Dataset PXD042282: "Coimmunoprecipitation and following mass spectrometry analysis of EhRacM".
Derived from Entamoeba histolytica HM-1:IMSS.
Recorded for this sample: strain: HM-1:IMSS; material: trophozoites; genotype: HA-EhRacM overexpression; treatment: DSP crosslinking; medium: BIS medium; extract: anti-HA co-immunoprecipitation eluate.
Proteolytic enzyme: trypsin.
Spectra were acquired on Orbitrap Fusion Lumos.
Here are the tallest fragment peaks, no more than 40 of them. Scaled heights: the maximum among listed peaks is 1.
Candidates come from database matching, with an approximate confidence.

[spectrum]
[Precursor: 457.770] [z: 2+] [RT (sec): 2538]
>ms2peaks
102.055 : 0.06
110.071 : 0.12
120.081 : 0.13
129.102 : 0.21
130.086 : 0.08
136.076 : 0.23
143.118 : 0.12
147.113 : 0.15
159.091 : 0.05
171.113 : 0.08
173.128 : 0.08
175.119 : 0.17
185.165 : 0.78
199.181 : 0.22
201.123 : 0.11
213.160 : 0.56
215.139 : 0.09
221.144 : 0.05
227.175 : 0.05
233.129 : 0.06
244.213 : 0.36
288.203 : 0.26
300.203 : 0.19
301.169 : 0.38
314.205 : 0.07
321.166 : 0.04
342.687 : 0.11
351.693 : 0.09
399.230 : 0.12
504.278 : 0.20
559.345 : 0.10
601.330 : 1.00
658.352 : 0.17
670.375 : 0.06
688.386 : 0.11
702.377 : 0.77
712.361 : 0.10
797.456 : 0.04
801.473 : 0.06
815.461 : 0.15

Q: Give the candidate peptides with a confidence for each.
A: VLTPSEIR
Est. probability: 0.99

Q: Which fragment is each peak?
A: 601.330 y5 | 185.165 a2 | 702.377 y6 | 213.160 b2 | 301.169 y5++ | 288.203 y2 | 504.278 y4 | 175.119 y1 | 815.461 y7 | 342.687 y6-H2O++ | 215.139 LT internal | 351.693 y6++ | 314.205 b3 | 102.055 immonium E | 797.456 y7-H2O

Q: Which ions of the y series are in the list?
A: y1, y2, y4, y5, y6 and y7.

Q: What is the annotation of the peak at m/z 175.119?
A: That's y1 at m/z 175.119, in other words the last residue (R), charge 1+.

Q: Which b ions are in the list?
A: b2 and b3.

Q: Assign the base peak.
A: The ion observed at m/z 601.330 is y5. It represents the last 5 residues (PSEIR), charge 1+.